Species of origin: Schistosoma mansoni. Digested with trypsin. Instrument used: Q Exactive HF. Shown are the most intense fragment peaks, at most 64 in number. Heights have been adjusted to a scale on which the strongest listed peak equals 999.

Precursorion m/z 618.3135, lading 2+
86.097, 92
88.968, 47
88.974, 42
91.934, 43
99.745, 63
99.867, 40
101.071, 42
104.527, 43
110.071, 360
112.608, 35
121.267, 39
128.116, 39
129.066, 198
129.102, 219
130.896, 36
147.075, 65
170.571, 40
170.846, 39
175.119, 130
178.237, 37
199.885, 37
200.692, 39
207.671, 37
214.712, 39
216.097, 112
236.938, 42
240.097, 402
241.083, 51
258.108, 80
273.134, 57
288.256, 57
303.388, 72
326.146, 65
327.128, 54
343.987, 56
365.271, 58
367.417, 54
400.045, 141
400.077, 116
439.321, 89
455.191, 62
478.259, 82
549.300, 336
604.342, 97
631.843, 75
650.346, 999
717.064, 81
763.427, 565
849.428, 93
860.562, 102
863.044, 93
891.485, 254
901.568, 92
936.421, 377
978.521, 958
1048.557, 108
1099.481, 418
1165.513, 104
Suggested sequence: EQSQLTATTTR
Estimated probability: 99%
Intensity explained: 51%; Backbone bonds with an ion: 7 of 10; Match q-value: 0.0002; Protein match: Pre-mRNA-processing-splicing factor 8 (A0A5K4F5C0); Residues: 2009-2019; Taxon: Schistosoma mansoni; Precursor neutral mass: 1234.612 Da
Annotated peaks: 86.10 [immonium L/I], 101.07 [immonium Q], 175.12 [y1], 216.10 [int. QS], 240.10 [b2-18], 241.08 [b2-17], 258.11 [b2], 327.13 [b3-18], 455.19 [b4-18], 478.26 [y4], 549.30 [y5], 650.35 [y6], 763.43 [y7], 891.49 [y8], 978.52 [y9]